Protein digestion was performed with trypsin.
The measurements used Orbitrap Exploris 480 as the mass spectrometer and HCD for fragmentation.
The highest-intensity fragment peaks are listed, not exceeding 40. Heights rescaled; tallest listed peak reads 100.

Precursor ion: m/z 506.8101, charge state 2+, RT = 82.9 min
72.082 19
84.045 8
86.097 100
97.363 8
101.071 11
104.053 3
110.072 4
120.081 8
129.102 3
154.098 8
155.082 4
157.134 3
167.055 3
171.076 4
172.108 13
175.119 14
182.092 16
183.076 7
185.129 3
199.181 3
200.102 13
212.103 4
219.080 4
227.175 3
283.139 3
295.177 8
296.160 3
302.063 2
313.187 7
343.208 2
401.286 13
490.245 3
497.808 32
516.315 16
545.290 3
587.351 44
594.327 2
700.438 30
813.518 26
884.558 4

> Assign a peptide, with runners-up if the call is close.
QALLADLLR (99%)

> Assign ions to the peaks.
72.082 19 ?
84.045 8 imm Q-NH3
86.097 100 imm L/I
97.363 8 ?
101.071 11 a(1)
104.053 3 ?
110.072 4 ?
120.081 8 ?
129.102 3 ?
154.098 8 ?
155.082 4 ?
157.134 3 int(AL-CO)
167.055 3 ?
171.076 4 ?
172.108 13 a(2)
175.119 14 y(1)
182.092 16 b(2)-H2O
183.076 7 b(2)-NH3
185.129 3 int(AL)
199.181 3 int(LL-CO)
200.102 13 b(2)
212.103 4 ?
219.080 4 ?
227.175 3 int(LL)
283.139 3 ?
295.177 8 b(3)-H2O
296.160 3 b(3)-NH3
302.063 2 ?
313.187 7 b(3)
343.208 2 ?
401.286 13 y(3)
490.245 3 ?
497.808 32 p-H2O 2+
516.315 16 y(4)
545.290 3 ?
587.351 44 y(5)
594.327 2 b(6)-H2O
700.438 30 y(6)
813.518 26 y(7)
884.558 4 y(8)